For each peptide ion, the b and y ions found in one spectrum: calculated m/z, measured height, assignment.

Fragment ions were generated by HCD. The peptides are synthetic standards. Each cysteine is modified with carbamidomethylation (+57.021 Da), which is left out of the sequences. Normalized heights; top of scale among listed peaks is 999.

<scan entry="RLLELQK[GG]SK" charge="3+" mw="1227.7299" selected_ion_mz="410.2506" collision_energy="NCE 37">
<peaks>
<pt mz="512.319" intensity="999" label="b4"/>
<pt mz="383.277" intensity="470" label="b3"/>
<pt mz="270.192" intensity="300" label="b2"/>
<pt mz="476.283" intensity="290" label="y3"/>
<pt mz="234.145" intensity="220" label="y2"/>
<pt mz="625.403" intensity="120" label="b5"/>
<pt mz="147.113" intensity="100" label="y1"/>
<pt mz="753.462" intensity="60" label="b6"/>
<pt mz="604.341" intensity="50" label="y4"/>
<pt mz="717.425" intensity="20" label="y5"/>
</peaks>
</scan>

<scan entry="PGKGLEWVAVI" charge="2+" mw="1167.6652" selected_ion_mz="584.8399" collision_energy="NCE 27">
<peaks>
<pt mz="938.509" intensity="999" label="b9"/>
<pt mz="469.758" intensity="889" label="b9^2"/>
<pt mz="519.293" intensity="579" label="b10^2"/>
<pt mz="231.170" intensity="430" label="y2"/>
<pt mz="867.472" intensity="400" label="b8"/>
<pt mz="1037.578" intensity="270" label="b10"/>
<pt mz="434.240" intensity="210" label="b8^2"/>
<pt mz="132.102" intensity="180" label="y1"/>
<pt mz="768.404" intensity="170" label="b7"/>
<pt mz="582.325" intensity="150" label="b6"/>
<pt mz="453.282" intensity="100" label="b5"/>
<pt mz="283.176" intensity="70" label="b3"/>
<pt mz="302.207" intensity="70" label="y3"/>
<pt mz="384.706" intensity="30" label="b7^2"/>
<pt mz="401.276" intensity="20" label="y4"/>
<pt mz="587.355" intensity="20" label="y5"/>
<pt mz="1071.620" intensity="20" label="y10"/>
</peaks>
</scan>

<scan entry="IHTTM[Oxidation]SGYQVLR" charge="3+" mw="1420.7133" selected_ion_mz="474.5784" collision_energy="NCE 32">
<peaks>
<pt mz="515.330" intensity="999" label="y4"/>
<pt mz="387.271" intensity="609" label="y3"/>
<pt mz="678.393" intensity="370" label="y5"/>
<pt mz="175.119" intensity="330" label="y1"/>
<pt mz="288.203" intensity="270" label="y2"/>
<pt mz="251.150" intensity="220" label="b2"/>
<pt mz="744.334" intensity="200" label="b7"/>
<pt mz="735.415" intensity="140" label="y6"/>
<pt mz="822.447" intensity="140" label="y7"/>
<pt mz="453.246" intensity="120" label="b4"/>
<pt mz="600.281" intensity="110" label="b5"/>
<pt mz="352.198" intensity="70" label="b3"/>
<pt mz="300.644" intensity="60" label="b5^2"/>
<pt mz="344.160" intensity="50" label="b6^2"/>
<pt mz="907.398" intensity="40" label="b8"/>
<pt mz="339.700" intensity="30" label="y5^2"/>
<pt mz="372.671" intensity="30" label="b7^2"/>
<pt mz="687.313" intensity="20" label="b6"/>
<pt mz="258.169" intensity="10" label="y4^2"/>
<pt mz="1035.456" intensity="10" label="b9"/>
</peaks>
</scan>

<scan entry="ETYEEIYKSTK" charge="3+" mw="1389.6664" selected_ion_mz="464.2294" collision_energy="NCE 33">
<peaks>
<pt mz="626.351" intensity="999" label="y5"/>
<pt mz="335.193" intensity="579" label="y3"/>
<pt mz="739.435" intensity="480" label="y6"/>
<pt mz="868.477" intensity="480" label="y7"/>
<pt mz="463.287" intensity="420" label="y4"/>
<pt mz="499.264" intensity="310" label="y8^2"/>
<pt mz="147.113" intensity="300" label="y1"/>
<pt mz="580.795" intensity="280" label="y9^2"/>
<pt mz="997.520" intensity="240" label="y8"/>
<pt mz="231.098" intensity="190" label="b2"/>
<pt mz="370.221" intensity="150" label="y6^2"/>
<pt mz="434.742" intensity="150" label="y7^2"/>
<pt mz="248.160" intensity="130" label="y2"/>
<pt mz="313.679" intensity="110" label="y5^2"/>
<pt mz="394.161" intensity="40" label="b3"/>
<pt mz="631.319" intensity="30" label="y10^2"/>
</peaks>
</scan>